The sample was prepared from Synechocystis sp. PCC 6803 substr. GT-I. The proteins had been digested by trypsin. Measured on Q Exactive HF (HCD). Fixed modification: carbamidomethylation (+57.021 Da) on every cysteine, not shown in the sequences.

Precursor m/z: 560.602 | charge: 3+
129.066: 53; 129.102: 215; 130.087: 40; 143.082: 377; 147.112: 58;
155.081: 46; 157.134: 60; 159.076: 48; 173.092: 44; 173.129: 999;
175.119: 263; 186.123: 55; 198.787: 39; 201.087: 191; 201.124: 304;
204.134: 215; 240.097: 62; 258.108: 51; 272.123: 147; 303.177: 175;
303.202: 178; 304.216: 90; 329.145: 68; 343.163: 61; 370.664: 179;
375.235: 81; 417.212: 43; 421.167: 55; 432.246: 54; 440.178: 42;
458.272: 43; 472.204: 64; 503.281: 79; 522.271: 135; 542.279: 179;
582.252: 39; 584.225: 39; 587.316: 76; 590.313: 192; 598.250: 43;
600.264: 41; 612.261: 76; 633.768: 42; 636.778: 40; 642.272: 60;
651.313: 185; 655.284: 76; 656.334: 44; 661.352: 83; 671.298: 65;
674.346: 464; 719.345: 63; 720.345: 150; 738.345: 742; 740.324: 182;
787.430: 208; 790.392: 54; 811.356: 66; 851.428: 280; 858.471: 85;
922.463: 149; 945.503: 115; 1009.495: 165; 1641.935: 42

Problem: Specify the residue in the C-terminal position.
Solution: Arginine, symbol R.

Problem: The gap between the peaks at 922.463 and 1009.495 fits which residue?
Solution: The gap comes to 87.032. The residue that fits is serine (S), residue mass 87.032.

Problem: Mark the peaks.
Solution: 738.345 -> y6 | 674.346 -> y6-CH4SO | 143.082 -> b2 | 851.428 -> y7 | 175.119 -> y1 | 787.430 -> y7-CH4SO | 651.313 -> y5 | 740.324 -> b8-H2O | 1009.495 -> y9 | 922.463 -> y8 | 272.123 -> b3 | 522.271 -> y4 | 945.503 -> y9-CH4SO | 858.471 -> y8-CH4SO | 375.235 -> y3 | 587.316 -> y5-CH4SO | 329.145 -> int(AEQ) | 811.356 -> b9-H2O | 671.298 -> b7 | 472.204 -> b5 | 343.163 -> b4 | 458.272 -> y4-CH4SO | 417.212 -> y7-H2O++ | 600.264 -> b6 | 582.252 -> b6-H2O

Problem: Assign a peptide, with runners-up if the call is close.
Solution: AAEAEQASALSEM(ox)TVR, confident

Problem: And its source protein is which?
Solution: Probable adenylyltransferase/sulfurtransferase MoeZ (moeB, P74344), residues 272 to 287.

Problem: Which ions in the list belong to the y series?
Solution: y1, y3, y4, y5, y6, y7, y8 and y9.